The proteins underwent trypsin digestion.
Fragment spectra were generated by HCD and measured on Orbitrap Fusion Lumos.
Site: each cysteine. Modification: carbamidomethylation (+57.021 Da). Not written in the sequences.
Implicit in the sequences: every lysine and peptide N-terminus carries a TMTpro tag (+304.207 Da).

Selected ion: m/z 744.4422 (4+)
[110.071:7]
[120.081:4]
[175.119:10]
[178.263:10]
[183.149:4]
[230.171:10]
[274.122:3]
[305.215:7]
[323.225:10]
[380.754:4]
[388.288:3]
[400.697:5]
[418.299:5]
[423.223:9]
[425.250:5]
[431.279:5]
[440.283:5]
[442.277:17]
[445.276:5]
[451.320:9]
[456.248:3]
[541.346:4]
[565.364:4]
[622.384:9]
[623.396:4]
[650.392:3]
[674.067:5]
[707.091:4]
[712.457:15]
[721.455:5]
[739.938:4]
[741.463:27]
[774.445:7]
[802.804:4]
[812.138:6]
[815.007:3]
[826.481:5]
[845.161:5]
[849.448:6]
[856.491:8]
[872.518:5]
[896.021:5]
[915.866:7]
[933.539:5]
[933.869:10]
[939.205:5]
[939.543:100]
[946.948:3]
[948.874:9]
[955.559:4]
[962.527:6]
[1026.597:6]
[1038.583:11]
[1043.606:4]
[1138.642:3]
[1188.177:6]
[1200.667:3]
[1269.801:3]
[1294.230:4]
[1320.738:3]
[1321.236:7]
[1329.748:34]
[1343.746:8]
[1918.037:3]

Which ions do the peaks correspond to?
175.119 -> y1 | 305.215 -> tag ion | 380.754 -> b4++ | 418.299 -> b1 | 425.250 -> y4-NH3 | 442.277 -> y4 | 445.276 -> b5++ | 541.346 -> y5 | 650.392 -> b12+++ | 674.067 -> b13+++ | 707.091 -> b14+++ | 739.938 -> parent-H2O++++ | 741.463 -> y7 | 774.445 -> b16+++ | 812.138 -> b17+++ | 815.007 -> y13++ | 845.161 -> b18+++ | 856.491 -> y8 | 872.518 -> b5-NH3 | 955.559 -> y9 | 1026.597 -> y10 | 1043.606 -> y17++

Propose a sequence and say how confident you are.
#1 ISVREPMQTGIKAVDSLVPIGR: 99%

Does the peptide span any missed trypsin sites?
2, C-terminal to R4 and K12.

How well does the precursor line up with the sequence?
Using the theoretical m/z of 744.4396, one obtains an error of +3.4 ppm.

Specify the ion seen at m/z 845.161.
That's b18+++ at m/z 845.161, in other words the first 18 residues (ISVREPMQTGIKAVDSLV), charge 3+.